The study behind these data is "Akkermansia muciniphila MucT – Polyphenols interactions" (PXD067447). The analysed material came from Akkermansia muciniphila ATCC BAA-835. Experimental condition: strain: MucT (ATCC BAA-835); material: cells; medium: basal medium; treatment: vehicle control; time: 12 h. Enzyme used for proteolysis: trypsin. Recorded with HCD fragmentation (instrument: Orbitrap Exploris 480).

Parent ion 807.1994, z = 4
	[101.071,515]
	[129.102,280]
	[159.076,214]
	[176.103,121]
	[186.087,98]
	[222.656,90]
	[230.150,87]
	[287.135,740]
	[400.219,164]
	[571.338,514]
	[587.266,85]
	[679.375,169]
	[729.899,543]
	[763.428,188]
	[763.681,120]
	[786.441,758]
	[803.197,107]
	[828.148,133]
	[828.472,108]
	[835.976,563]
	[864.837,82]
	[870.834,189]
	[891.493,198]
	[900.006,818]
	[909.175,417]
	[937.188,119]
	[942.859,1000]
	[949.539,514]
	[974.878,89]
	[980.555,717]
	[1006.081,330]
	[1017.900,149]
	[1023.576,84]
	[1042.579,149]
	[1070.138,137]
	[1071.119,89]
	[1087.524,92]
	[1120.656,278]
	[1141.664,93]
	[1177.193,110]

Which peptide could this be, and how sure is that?
TGQLTDEQLTKIVQVITTDGILIEGDLRR
Match confidence: 99%
Next best: n/a

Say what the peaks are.
  222.656 y3++
  1141.664 y10
  571.338 y10++
  679.375 y12++
  729.899 y13++
  786.441 y14++
  835.976 y15++
  900.006 y16++
  949.539 y17++
  1006.081 y18++
  1070.138 y19++
  1120.656 y20++
  1177.193 y21++
  870.834 y23+++
  909.175 y24+++
  942.859 y25+++
  980.555 y26+++
  159.076 b2
  287.135 b3
  400.219 b4
  1087.524 b10
  1017.900 b28+++
  891.493 y16-NH3++
  186.087 internal GQ
  230.150 internal TK
  101.071 imm(Q)

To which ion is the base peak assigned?
What appears at m/z 942.859 is y25+++, namely the last 25 residues (TDEQLTKIVQVITTDGILIEGDLRR), charge 3+.

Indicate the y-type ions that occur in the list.
y3, y10, y12, y13, y14, y15, y16, y17, y18, y19, y20, y21, y23, y24, y25 and y26.